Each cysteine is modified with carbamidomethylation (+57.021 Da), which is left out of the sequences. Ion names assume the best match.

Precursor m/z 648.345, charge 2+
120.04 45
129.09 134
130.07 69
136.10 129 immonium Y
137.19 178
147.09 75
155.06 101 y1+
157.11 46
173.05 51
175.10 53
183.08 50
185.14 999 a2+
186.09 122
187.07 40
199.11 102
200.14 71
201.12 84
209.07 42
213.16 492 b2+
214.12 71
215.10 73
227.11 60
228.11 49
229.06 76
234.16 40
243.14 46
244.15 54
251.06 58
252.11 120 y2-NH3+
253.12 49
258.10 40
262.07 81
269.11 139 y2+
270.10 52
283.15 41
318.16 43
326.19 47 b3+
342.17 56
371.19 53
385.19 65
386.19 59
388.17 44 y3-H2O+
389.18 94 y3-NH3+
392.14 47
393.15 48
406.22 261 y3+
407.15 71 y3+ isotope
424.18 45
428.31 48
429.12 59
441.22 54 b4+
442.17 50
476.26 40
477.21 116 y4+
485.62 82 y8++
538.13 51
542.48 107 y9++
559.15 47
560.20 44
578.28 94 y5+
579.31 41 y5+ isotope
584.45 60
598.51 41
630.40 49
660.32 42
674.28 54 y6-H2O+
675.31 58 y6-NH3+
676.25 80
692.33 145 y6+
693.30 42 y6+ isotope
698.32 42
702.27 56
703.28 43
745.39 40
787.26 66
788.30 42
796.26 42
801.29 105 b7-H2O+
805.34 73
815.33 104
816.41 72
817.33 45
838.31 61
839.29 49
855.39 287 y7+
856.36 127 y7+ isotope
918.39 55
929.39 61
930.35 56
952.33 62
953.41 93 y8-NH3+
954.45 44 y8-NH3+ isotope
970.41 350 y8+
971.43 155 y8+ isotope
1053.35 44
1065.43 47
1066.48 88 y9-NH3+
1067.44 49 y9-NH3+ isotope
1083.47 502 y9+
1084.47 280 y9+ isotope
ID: VILDYNTAHNK(+8)
Assignment confidence: confident
Mods: a heavy SILAC label on K11 | Molecular formula: C51[13C]6H90N14[15N]2O18 | Monoisotopic mass: 1294.6761 Da | Protein: E3 ubiquitin/ISG15 ligase TRIM25 (TRIM25, Q14258) | Location: 459-469 | Order taken from the database: V1-I2

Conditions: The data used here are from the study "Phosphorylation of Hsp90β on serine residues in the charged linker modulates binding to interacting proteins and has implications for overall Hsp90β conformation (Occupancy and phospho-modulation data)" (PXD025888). The sample comes from Homo sapiens. The instrument used was Orbitrap Fusion. Fragment tolerance: 0.5 m/z.